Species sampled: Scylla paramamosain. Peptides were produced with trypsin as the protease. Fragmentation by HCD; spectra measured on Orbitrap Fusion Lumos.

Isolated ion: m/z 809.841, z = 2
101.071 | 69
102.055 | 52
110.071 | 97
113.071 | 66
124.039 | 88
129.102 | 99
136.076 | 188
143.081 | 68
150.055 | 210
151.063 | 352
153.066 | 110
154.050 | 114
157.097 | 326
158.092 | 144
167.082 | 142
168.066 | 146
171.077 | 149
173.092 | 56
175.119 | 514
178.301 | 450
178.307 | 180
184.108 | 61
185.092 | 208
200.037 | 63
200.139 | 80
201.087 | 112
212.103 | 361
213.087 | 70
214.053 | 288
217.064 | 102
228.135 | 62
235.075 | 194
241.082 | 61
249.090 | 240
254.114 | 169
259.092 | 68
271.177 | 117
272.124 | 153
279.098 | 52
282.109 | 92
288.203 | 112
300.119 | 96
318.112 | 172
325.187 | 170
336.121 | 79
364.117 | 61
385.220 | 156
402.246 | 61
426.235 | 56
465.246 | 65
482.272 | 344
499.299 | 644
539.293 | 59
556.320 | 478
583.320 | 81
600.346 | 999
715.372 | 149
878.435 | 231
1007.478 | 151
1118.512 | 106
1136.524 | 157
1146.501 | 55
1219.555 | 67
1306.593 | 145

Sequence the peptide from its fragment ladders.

The precursor has m/z 809.841 and charge 2+, which gives a neutral mass of 1617.667 Da.

y series, C-terminal end first, starting from the mass of water plus a proton (19.018):
y1 175.119: +156.101 = R
y2 288.203: +113.084 = L/I
y3 402.246: +114.043 = N
y4 499.299: +97.053 = P
y5 600.346: +101.047 = T
y6 715.372: +115.026 = D
y7 878.435: +163.063 = Y
y8 1007.478: +129.043 = E
y9 1136.524: +129.046 = E
The last y ion falls 482.15 short of MH+, which corresponds to unidentified residues

b series, N-terminal end first, starting from the mass of a proton (1.007):
b2 249.090: +248.083 = tentatively M(+15.99) + T, order unknown
b3 336.121: +87.031 = S

From b 336.121, y 1136.524 and the neutral mass: 147.04 = M(+15.99)

What the steps support is [248.083]SM[Oxidation]EEYDTPNLR; they leave the rest open. Any L could be I.

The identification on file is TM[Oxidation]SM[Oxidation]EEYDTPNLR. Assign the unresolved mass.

- TM[Oxidation]: calculated 248.083, observed 248.083
Peptide mass: 1617.665 Da (calculated).

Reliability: almost certain, 99%
Annotation:
102.055: imm(E)
136.076: imm(Y)
158.092: y1-NH3
175.119: y1
184.108: int. PN-CO
185.092: b2-CH4SO
200.139: int. NL-CO
212.103: int. PN
217.064: int. M[Oxidation]S-H2O
228.135: int. NL
235.075: int. M[Oxidation]S
241.082: int. EE-H2O
249.090: b2
259.092: int. EE
271.177: y2-NH3
272.124: b3-CH4SO
279.098: int. YD
288.203: y2
318.112: b3-H2O
325.187: int. PNL
336.121: b3
364.117: int. SM[Oxidation]E
385.220: y3-NH3
402.246: y3
426.235: int. TPNL
482.272: y4-NH3
499.299: y4
583.320: y5-NH3
600.346: y5
715.372: y6
878.435: y7
1007.478: y8
1118.512: y9-H2O
1136.524: y9
1219.555: y10-CH4SO
1306.593: y11-CH4SO